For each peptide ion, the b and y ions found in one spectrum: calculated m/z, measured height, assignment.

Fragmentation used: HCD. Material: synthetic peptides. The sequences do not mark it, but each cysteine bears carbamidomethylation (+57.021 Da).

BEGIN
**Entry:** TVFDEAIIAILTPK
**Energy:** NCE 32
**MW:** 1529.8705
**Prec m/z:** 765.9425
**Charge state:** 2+
147.113: 14% [y1]
201.123: 100% [b2]
244.166: 71% [y2]
345.213: 64% [y3]
348.192: 9% [b3]
458.297: 19% [y4]
571.381: 22% [y5]
592.261: 4% [b5]
642.419: 50% [y6]
663.298: 11% [b6]
755.503: 70% [y7]
776.383: 7% [b7]
868.587: 46% [y8]
889.467: 3% [b8]
939.624: 42% [y9]
960.504: 5% [b9]
1068.666: 25% [y10]
1073.588: 2% [b10]
1183.693: 36% [y11]
1287.719: 3% [b12]
1330.762: 71% [y12]
END

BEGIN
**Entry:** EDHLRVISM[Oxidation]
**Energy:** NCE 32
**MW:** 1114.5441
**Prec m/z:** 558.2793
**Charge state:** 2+
166.053: 61% [y1]
245.077: 2% [b2]
253.085: 100% [y2]
326.164: 11% [b5(2+)]
366.169: 6% [y3]
367.715: 2% [y6(2+)]
375.698: 19% [b6(2+)]
382.136: 30% [b3]
432.240: 13% [b7(2+)]
436.245: 64% [y7(2+)]
465.238: 3% [y4]
475.756: 16% [b8(2+)]
493.758: 13% [y8(2+)]
495.220: 5% [b4]
621.339: 41% [y5]
651.321: 19% [b5]
734.423: 52% [y6]
750.389: 28% [b6]
863.473: 43% [b7]
871.482: 11% [y7]
950.505: 16% [b8]
986.509: 2% [y8]
END

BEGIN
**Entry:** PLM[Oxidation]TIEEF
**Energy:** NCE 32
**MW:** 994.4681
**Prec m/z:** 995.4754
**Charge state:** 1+
166.086: 4% [y1]
211.144: 34% [b2]
358.180: 100% [b3]
459.227: 66% [b4]
572.311: 12% [b5]
638.303: 3% [y5]
701.354: 16% [b6]
785.339: 3% [y6]
830.396: 10% [b7]
END

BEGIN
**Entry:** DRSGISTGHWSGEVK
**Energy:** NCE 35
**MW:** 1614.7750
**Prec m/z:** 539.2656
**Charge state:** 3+
147.113: 76% [y1]
246.181: 66% [y2]
272.135: 3% [b2]
375.224: 2% [y3]
416.189: 9% [b4]
421.711: 22% [y7(2+)]
432.245: 10% [y4]
450.222: 3% [y8(2+)]
456.220: 62% [b9(2+)]
500.746: 3% [y9(2+)]
519.277: 38% [y5]
529.273: 17% [b5]
544.262: 3% [y10(2+)]
549.260: 34% [b10(2+)]
592.776: 27% [b11(2+)]
616.305: 15% [b6]
621.286: 41% [b12(2+)]
629.315: 2% [y12(2+)]
685.808: 100% [b13(2+)]
705.357: 62% [y6]
717.353: 13% [b7]
735.342: 12% [b14(2+)]
774.374: 94% [b8]
842.416: 6% [y7]
899.437: 6% [y8]
911.433: 42% [b9]
END

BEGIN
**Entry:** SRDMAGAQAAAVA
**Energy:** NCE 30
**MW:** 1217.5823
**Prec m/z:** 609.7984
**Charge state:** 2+
189.123: 18% [y2]
260.160: 2% [y3]
345.155: 3% [b7(2+)]
409.185: 25% [b8(2+)]
444.703: 100% [b9(2+)]
480.222: 85% [b10(2+)]
490.208: 1% [b4]
515.740: 29% [b11(2+)]
561.245: 2% [b5]
565.275: 2% [b12(2+)]
618.266: 2% [b6]
689.304: 4% [b7]
817.362: 8% [b8]
888.399: 10% [b9]
959.436: 13% [b10]
1030.474: 44% [b11]
END

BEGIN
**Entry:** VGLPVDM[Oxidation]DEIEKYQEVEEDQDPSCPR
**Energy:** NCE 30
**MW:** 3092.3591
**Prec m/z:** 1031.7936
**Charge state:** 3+
157.097: 4% [b2]
175.119: 2% [y1]
270.181: 5% [b3]
272.172: 12% [y2]
308.647: 2% [y5(2+)]
367.234: 4% [b4]
432.202: 3% [y3]
466.302: 3% [b5]
519.234: 3% [y4]
616.287: 100% [y5]
731.314: 13% [y6]
859.373: 17% [y7]
881.914: 2% [b15(2+)]
940.410: 5% [y15(2+)]
972.434: 2% [b9]
974.400: 18% [y8]
1061.473: 2% [y17(2+)]
1103.442: 17% [y9]
1125.995: 2% [y18(2+)]
1183.508: 2% [y19(2+)]
1232.485: 21% [y10]
1257.026: 4% [y20(2+)]
1314.539: 6% [y21(2+)]
1331.553: 11% [y11]
1364.073: 2% [y22(2+)]
1412.600: 9% [y23(2+)]
1460.596: 7% [y12]
1588.654: 2% [y13]
END

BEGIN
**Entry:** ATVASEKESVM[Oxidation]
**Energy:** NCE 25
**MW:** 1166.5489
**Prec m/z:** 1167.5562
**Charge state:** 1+
272.160: 3% [b3]
343.198: 8% [b4]
430.230: 5% [b5]
559.272: 15% [b6]
609.291: 30% [y5]
687.367: 19% [b7]
738.334: 11% [y6]
816.410: 87% [b8]
825.366: 18% [y7]
896.403: 13% [y8]
903.442: 53% [b9]
995.471: 6% [y9]
1002.510: 100% [b10]
END

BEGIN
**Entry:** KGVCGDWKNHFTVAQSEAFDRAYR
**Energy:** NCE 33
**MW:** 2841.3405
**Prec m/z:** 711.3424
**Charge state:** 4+
175.119: 35% [y1]
186.124: 4% [b2]
283.164: 23% [y4(2+)]
285.192: 10% [b3]
409.219: 6% [y3]
445.223: 4% [b4]
449.730: 19% [y7(2+)]
514.251: 4% [y8(2+)]
523.248: 6% [b9(2+)]
557.767: 4% [y9(2+)]
565.320: 10% [y4]
591.777: 19% [b10(2+)]
599.960: 23% [y15(3+)]
617.271: 21% [b6]
621.797: 8% [y10(2+)]
637.975: 6% [y16(3+)]
657.315: 25% [y11(2+)]
665.311: 17% [b11(2+)]
706.849: 42% [y12(2+)]
742.699: 17% [y18(3+)]
757.373: 100% [y13(2+)]
765.370: 6% [b13(2+)]
781.042: 6% [y19(3+)]
800.049: 8% [y20(3+)]
800.888: 6% [b14(2+)]
803.350: 8% [b7]
830.908: 77% [y14(2+)]
853.393: 23% [y21(3+)]
886.415: 12% [y22(3+)]
899.437: 33% [y15(2+)]
905.422: 33% [y23(3+)]
908.433: 6% [b16(2+)]
956.458: 27% [y16(2+)]
1020.506: 6% [y17(2+)]
1045.488: 6% [b9]
END

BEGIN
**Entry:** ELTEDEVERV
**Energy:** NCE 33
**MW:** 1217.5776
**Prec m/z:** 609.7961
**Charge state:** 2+
118.086: 7% [y1]
243.134: 22% [b2]
274.187: 19% [y2]
344.182: 5% [b3]
403.230: 34% [y3]
488.733: 5% [y8(2+)]
502.298: 37% [y4]
631.341: 40% [y5]
746.368: 100% [y6]
875.411: 53% [y7]
976.458: 98% [y8]
END

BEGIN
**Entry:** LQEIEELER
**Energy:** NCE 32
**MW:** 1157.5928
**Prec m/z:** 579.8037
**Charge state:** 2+
175.119: 9% [y1]
242.150: 39% [b2]
304.162: 4% [y2]
371.193: 16% [b3]
394.711: 1% [y6(2+)]
417.246: 8% [y3]
523.262: 1% [y8(2+)]
546.288: 15% [y4]
675.331: 33% [y5]
788.415: 36% [y6]
917.457: 100% [y7]
1045.516: 6% [y8]
END

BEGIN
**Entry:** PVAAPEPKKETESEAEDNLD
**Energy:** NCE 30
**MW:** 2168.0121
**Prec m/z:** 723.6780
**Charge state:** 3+
134.045: 19% [y1]
197.128: 57% [b2]
247.129: 35% [y2]
268.166: 79% [b3]
339.203: 86% [b4]
436.255: 4% [b5]
565.298: 36% [b6]
639.340: 8% [b12(2+)]
747.378: 10% [b14(2+)]
782.896: 16% [b15(2+)]
802.868: 4% [y14(2+)]
847.418: 22% [b16(2+)]
904.931: 64% [b17(2+)]
915.916: 8% [y16(2+)]
961.953: 100% [b18(2+)]
986.953: 7% [y18(2+)]
1018.495: 5% [b19(2+)]
END

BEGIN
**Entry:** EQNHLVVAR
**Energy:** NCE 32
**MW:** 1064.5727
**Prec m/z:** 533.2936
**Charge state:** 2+
175.119: 34% [y1]
246.156: 22% [y2]
258.108: 13% [b2]
345.224: 45% [y3]
347.722: 30% [y6(2+)]
372.151: 3% [b3]
404.743: 26% [y7(2+)]
444.293: 89% [y4]
468.772: 7% [y8(2+)]
509.210: 12% [b4]
557.377: 100% [y5]
622.294: 12% [b5]
694.436: 50% [y6]
721.363: 8% [b6]
808.479: 57% [y7]
820.431: 4% [b7]
891.468: 2% [b8]
END

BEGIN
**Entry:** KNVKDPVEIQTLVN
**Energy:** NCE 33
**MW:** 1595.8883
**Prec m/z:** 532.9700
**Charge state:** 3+
133.061: 100% [y1]
232.129: 15% [y2]
342.214: 3% [b3]
455.753: 4% [b8(2+)]
470.309: 2% [b4]
512.295: 7% [b9(2+)]
576.325: 10% [b10(2+)]
585.336: 4% [b5]
626.848: 15% [b11(2+)]
682.388: 2% [b6]
683.390: 5% [b12(2+)]
732.925: 1% [b13(2+)]
781.457: 3% [b7]
910.499: 4% [b8]
1023.583: 5% [b9]
END